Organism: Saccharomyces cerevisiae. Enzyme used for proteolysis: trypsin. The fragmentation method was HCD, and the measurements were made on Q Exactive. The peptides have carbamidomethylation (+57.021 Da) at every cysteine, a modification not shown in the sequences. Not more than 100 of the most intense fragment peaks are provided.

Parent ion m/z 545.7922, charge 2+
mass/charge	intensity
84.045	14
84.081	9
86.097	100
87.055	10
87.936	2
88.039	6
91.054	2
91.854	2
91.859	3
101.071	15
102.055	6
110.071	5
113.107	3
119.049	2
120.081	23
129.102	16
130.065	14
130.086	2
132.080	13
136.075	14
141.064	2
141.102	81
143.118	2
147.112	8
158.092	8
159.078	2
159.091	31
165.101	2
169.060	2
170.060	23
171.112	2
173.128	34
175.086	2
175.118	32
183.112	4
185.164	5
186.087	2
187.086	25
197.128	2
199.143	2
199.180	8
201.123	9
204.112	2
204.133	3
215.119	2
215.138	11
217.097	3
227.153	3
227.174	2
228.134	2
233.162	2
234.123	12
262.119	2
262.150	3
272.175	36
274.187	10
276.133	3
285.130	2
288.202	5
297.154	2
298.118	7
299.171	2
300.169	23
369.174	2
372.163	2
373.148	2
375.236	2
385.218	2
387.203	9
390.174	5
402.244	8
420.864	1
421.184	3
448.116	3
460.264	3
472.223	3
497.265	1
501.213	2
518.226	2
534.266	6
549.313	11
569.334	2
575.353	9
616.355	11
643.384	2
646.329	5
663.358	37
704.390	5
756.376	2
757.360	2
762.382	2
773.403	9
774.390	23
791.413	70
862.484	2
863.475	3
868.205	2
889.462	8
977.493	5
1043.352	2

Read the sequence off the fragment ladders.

Since the precursor at m/z 545.7922 has charge 2+, its neutral mass is 1089.570 Da.

The y ions, taken from the C-terminus, build up from water plus a proton (19.018):
y1 175.118: +156.100 = R
y2 274.187: +99.069 = V
y3 402.244: +128.057 = Q
y4 549.313: +147.069 = F
y5 663.358: +114.045 = N
y6 791.413: +128.055 = Q
y7 977.493: +186.080 = W
What remains between the final y ion and the whole peptide (MH+)? 113.08 = L/I

Calculated mass 1089.572 Da; matched peptide LWQNFQVR. Note that the steps do not separate L from I.

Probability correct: 99%
Ion assignments: 84.045 [imm(Q-NH3)]; 86.097 [imm(L/I)]; 87.055 [imm(N)]; 101.071 [imm(Q)]; 120.081 [imm(F)]; 158.092 [y1-NH3]; 159.091 [imm(W)]; 175.118 [y1]; 228.134 [internal-QV]; 234.123 [internal-NF-CO]; 262.119 [internal-NF]; 272.175 [a2]; 274.187 [y2]; 276.133 [internal-FQ]; 300.169 [b2]; 385.218 [y3-NH3]; 390.174 [internal-QNF]; 402.244 [y3]; 549.313 [y4]; 646.329 [y5-NH3]; 663.358 [y5]; 774.390 [y6-NH3]; 791.413 [y6]; 977.493 [y7]